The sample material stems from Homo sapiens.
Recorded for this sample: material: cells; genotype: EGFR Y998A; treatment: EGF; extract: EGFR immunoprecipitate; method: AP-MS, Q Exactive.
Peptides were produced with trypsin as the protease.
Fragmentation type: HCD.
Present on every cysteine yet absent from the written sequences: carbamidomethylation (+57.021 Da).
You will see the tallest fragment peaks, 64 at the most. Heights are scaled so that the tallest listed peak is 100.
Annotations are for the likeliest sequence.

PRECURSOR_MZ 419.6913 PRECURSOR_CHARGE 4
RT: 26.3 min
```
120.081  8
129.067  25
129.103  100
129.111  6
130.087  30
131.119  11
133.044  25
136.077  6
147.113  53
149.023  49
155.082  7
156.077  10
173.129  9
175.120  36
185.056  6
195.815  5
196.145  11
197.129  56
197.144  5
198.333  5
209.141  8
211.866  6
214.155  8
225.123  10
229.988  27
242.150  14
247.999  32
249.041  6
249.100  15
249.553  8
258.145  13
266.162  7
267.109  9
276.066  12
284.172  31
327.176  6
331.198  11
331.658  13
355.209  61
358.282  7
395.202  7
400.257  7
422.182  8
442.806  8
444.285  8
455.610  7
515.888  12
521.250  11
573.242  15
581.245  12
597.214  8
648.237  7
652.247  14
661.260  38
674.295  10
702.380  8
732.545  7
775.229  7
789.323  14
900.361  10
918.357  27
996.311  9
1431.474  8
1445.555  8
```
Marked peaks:
  129.103 y1-H2O
  147.113 y1
  661.260 y10^2
  284.172 y2
  130.087 y1-NH3
  918.357 y7
  133.044 immonium C(cam)
  573.242 y4
  652.247 y10-H2O^2
  789.323 y6
  242.150 b2
  581.245 y9^2
  900.361 y7-H2O
  225.123 b2-NH3
  674.295 y5
  214.155 a2
  395.202 y3-H2O
  266.162 y2-H2O
Peptide: IQICDKEDTCEHK (very strong)
Mods: only the fixed ones; Elemental formula: C67H110N20O26S2; Calculated mass: 1674.7342 Da; Precursor error: +1.2 ppm; Explained intensity: 41%; Cleavages seen: 9 of 12; Residues the ladder does not order: I1-Q2, D5-K6, C10-E11